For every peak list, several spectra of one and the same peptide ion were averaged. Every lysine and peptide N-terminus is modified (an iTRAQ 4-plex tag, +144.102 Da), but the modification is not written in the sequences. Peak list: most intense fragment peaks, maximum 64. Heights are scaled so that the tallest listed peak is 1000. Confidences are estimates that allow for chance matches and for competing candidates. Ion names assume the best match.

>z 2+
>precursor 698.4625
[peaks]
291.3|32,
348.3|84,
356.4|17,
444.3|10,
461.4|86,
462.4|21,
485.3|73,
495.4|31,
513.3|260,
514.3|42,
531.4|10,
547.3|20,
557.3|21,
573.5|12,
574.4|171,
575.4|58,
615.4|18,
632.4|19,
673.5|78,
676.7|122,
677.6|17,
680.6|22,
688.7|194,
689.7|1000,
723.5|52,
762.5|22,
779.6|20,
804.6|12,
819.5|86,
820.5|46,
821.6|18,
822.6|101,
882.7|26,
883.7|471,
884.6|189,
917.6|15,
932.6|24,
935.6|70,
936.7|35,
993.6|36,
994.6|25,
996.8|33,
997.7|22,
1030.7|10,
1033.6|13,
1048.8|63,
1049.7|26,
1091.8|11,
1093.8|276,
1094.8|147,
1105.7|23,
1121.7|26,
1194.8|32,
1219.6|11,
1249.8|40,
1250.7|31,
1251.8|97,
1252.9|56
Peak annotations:
689.7: parent-H2O 2+
883.7: y7
1093.8: y9
513.3: b4
884.6: y7 isotope
574.4: y4
1094.8: y9 isotope
822.6: b7
461.4: y3
348.3: y2
673.5: y5
485.3: a4
935.6: b8
1048.8: b9
575.4: y4 isotope
723.5: b6
514.3: b4 isotope
936.7: b8 isotope
996.8: y8
1194.8: y10
291.3: y1
495.4: b4-H2O
1049.7: b9 isotope
1105.7: b10
997.7: y8 isotope
462.4: y3 isotope
917.6: b8-H2O
1030.7: b9-H2O
Best hit: GTPLPLVLLGK
Confidence in the match: secure, 99%
Bonds covered: 9 of 10 | Order taken from the database: P5-L6

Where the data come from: Species sampled: Arabidopsis thaliana. The peptide ions were fragmented by CID. The fragment scans are low resolution (about ±0.5 m/z).